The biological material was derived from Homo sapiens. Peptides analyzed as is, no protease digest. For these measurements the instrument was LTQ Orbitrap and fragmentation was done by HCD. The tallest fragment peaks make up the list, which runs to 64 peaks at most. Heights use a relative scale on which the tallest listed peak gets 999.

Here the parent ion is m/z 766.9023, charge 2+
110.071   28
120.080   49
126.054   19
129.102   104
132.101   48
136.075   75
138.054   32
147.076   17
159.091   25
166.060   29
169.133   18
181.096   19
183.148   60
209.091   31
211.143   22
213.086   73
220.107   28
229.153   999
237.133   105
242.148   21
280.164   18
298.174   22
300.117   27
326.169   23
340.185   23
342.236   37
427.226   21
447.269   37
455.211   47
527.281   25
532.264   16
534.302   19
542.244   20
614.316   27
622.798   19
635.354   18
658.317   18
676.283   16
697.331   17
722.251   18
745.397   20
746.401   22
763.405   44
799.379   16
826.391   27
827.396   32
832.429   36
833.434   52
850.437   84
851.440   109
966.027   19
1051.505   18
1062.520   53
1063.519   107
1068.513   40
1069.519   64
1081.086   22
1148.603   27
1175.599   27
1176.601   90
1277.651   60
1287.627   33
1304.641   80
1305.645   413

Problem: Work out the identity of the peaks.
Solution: 132.101 (y1+); 229.153 (y2+); 237.133 (b2+); 447.269 (b4+); 534.302 (b5+); 635.354 (b6+); 763.405 (b7+); 850.437 (b8+); 1062.520 (b10+); 1175.599 (b11+); 1304.641 (b12+); 211.143 (y2-H2O+); 340.185 (y3-H2O+); 1068.513 (y10-H2O+); 745.397 (b7-H2O+); 832.429 (b8-H2O+); 213.086 (internal PD); 280.164 (internal PIS-H2O); 298.174 (internal PIS); 300.117 (internal SPD); 326.169 (internal PDL); 455.211 (internal PDLE); 527.281 (internal PISTQ); 110.071 (imm. H)

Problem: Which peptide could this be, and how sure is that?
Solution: VHPISTQSPDLEPI - 0.99

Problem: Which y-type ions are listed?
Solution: y1 and y2.

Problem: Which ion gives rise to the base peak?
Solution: The ion observed at m/z 229.153 is y2+. It represents the last 2 residues (PI), charge 1+.